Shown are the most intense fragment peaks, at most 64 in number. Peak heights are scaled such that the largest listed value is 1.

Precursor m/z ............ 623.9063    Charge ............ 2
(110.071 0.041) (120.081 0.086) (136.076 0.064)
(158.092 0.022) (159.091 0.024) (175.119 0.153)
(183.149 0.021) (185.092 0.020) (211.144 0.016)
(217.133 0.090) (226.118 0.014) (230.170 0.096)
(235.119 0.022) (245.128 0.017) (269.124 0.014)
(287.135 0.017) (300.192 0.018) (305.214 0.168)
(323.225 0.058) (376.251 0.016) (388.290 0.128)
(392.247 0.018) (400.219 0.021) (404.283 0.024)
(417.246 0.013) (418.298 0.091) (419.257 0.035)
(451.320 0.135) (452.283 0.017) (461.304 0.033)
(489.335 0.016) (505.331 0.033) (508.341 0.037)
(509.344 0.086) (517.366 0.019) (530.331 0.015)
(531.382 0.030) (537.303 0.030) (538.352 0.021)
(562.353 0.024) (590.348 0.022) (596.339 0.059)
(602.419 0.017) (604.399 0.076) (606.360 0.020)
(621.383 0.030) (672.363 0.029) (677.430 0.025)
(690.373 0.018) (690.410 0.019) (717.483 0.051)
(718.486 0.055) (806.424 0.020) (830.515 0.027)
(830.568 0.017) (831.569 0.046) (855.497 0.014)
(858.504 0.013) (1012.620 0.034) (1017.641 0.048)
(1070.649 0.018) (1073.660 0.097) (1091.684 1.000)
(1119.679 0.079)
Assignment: (tmtpro)-LSVLLLER, probability 0.90
Theoretical neutral mass: 1245.7981 Da
Matched intensity: 19%
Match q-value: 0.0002
Observed mass: 1245.798 Da
Annotation:
175.119: y(1)
417.246: y(3)
530.331: y(4)
418.298: b(1)
505.331: b(2)
604.399: b(3)
717.483: b(4)
830.568: b(5)
158.092: y(1)-NH3
287.135: y(2)-NH3
400.219: y(3)-NH3
305.214: whole tag

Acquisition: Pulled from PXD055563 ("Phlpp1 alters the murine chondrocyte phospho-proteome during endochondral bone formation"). The biological material was derived from Mus musculus. Experimental condition: material: chondrocytes; extract: total protein (unenriched); fraction: 07. The digest was prepared with trypsin. Mass spectrometer: Orbitrap Fusion Lumos.